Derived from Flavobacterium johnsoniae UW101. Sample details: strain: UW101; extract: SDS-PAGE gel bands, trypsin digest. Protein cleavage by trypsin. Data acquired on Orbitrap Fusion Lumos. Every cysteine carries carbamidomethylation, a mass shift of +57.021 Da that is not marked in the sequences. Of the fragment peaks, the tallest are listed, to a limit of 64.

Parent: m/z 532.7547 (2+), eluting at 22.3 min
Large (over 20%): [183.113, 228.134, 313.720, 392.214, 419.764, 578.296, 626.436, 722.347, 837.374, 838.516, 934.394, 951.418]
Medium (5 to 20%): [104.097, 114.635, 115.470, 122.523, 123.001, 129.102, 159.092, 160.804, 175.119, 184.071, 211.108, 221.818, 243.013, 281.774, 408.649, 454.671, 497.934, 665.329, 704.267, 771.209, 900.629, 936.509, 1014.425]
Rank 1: LNSTEDVMR - 90%
Chemical formula: C42H73N13O17S
Calculated mass: 1063.4968 Da
Share of listed intensity explained: 34%
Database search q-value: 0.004
Protein: T9SS sorting signal type C domain-containing protein (Fjoh_0803, A5FLT3)
Location: 1052-1060
Taxon: Flavobacterium johnsoniae
Measured neutral mass: 1063.495 Da
Fragment matches: 175.119 is y1; 211.108 is b2-NH3; 228.134 is b2; 837.374 is y7; 934.394 is y8-NH3; 951.418 is y8